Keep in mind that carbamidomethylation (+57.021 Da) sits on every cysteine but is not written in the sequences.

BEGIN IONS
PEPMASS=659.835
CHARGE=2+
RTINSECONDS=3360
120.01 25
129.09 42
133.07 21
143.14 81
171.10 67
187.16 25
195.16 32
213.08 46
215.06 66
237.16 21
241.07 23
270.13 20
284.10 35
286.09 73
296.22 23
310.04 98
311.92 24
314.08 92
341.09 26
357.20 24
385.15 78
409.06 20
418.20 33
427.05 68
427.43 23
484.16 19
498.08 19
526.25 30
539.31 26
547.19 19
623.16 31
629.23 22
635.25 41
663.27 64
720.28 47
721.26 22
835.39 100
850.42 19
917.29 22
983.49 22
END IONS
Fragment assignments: a2 = 187.16 | b2 = 215.06 | a3 = 286.09 | b3-H2O = 296.22 | y3 = 310.04 | b3 = 314.08 | a4 = 357.20 | b4 = 385.15 | y4 = 409.06 | y8++ = 418.20 | b5 = 484.16 | y6 = 623.16 | y8 = 835.39
Best candidate: VDVAVPDVDVHGP (confident)
Formula: C58H91N15O20; Monoisotopic mass: 1317.6565 Da; Bond coverage: 7 of 12; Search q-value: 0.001; Observed mass: 1317.655 Da; Termini: one end was not made by the enzyme

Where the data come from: Protease: trypsin. Tandem mass spectra were obtained by HCD. Fragments were measured at unit resolution, so match them within 0.5 m/z.